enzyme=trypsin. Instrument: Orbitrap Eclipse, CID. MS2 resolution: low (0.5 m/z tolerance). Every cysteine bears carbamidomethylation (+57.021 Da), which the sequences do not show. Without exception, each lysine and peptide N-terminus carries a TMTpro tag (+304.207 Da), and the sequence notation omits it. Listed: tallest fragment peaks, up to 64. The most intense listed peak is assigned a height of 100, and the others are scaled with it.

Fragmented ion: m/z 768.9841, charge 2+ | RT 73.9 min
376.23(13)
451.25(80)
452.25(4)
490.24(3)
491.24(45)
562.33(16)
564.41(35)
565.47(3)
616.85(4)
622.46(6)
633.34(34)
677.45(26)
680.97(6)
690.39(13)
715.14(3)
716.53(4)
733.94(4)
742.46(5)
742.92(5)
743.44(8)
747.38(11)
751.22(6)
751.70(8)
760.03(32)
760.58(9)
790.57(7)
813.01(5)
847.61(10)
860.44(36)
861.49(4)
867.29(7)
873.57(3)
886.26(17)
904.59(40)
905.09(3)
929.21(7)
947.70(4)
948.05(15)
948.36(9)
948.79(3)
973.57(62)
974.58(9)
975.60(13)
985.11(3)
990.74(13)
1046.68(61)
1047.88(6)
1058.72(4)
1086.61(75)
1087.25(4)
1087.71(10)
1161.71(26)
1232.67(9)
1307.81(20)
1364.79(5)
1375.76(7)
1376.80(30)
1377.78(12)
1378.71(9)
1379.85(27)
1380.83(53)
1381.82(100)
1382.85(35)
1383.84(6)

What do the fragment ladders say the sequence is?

Precursor neutral mass is 1535.954 Da (m/z 768.9841, charge state 2+).

The y ions, taken from the C-terminus, build up from water plus a proton (19.018):
y1 451.25: +432.23 = K(+304.21)
y2 564.41: +113.16 = L/I
y3 677.45: +113.04 = L/I
y4 790.57: +113.12 = L/I
y5 847.61: +57.04 = G
y6 904.59: +56.98 = G
y7 975.60: +71.01 = A
y8 1046.68: +71.08 = A
y9 1161.71: +115.03 = D
From the end of the y ladder to the whole peptide (MH+): 375.25 = A with the terminal +304.21

b-ion ladder, read starting at the N-terminus, from a single proton (1.007):
b1 376.23: +375.22 = A with the terminal +304.21
b2 491.24: +115.01 = D
b3 562.33: +71.09 = A
b4 633.34: +71.01 = A
b5 690.39: +57.05 = G
b6 747.38: +56.99 = G
b7 860.44: +113.06 = L/I
b8 973.57: +113.13 = L/I
b9 1086.61: +113.04 = L/I
What is left from the last b ion to MH+ less water: 432.34 = K(+304.21)

Result: ADAAGGLLIK, 1535.953 Da (calculated). Note that the steps do not separate L from I.

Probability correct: 0.99
Fragment assignments:
y1 451.25
b9 1086.61
b8 973.57
y8 1046.68
b2 491.24
y6 904.59
b7 860.44
y2 564.41
b4 633.34
p-H2O^2+ 760.03
y9 1161.71
y3 677.45
b3 562.33
b1 376.23
y7 975.60
b5 690.39
b6 747.38
y5 847.61
b8 M+1 974.58
y4 790.57
y8 M+1 1047.88
b7 M+1 861.49
y1 M+1 452.25
a9 1058.72
y2 M+1 565.47